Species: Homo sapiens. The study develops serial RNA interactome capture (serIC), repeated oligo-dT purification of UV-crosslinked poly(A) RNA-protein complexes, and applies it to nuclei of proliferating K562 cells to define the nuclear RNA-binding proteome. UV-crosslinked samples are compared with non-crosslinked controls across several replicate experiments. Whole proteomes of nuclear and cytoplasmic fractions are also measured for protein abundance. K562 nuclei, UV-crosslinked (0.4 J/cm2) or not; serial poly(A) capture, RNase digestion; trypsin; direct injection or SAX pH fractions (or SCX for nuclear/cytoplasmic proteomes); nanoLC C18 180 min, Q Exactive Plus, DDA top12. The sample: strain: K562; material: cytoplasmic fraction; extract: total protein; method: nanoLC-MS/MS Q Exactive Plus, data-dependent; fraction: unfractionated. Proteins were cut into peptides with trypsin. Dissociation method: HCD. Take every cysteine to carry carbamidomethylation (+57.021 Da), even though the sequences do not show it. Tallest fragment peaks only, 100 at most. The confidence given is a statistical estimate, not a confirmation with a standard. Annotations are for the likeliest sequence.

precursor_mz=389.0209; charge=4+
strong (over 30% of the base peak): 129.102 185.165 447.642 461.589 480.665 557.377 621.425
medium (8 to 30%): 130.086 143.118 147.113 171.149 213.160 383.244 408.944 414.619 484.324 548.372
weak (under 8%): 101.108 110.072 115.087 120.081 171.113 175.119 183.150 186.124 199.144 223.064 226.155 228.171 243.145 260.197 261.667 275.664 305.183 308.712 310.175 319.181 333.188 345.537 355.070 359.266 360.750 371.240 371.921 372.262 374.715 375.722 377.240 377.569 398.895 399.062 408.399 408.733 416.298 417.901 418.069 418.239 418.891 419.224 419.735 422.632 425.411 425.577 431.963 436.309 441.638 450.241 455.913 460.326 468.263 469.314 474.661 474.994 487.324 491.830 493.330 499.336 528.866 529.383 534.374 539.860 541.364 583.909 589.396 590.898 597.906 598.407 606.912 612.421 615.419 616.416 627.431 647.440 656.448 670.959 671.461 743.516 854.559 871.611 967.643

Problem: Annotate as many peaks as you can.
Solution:
y1: 147.113
y2: 260.197
y3: 359.266
y4: 487.324
y5: 615.419
y6: 743.516
y6²⁺: 372.262
y7: 871.611
y7²⁺: 436.309
y9²⁺: 528.866
y10²⁺: 557.377
y10³⁺: 371.921
y11²⁺: 621.425
y11³⁺: 414.619
y12²⁺: 670.959
y12³⁺: 447.642
y13³⁺: 480.665
y13⁴⁺: 360.750
b2: 213.160
b11²⁺: 597.906
b12²⁺: 647.440
b12³⁺: 431.963
y1-H2O: 129.102
y1-NH3: 130.086
y4-H2O: 469.314
b11-NH3²⁺: 589.396
a2: 185.165
int VV-CO: 171.149
int KG: 186.124
int VV: 199.144
int VK: 228.171
int KGG: 243.145
int KGGK: 371.240
int KKQV: 484.324
immonium K: 101.108
b11²⁺ M+1: 598.407
y12²⁺ M+1: 671.461

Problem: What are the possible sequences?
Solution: LVVKGGKKKKQVLK
Confidence: 99%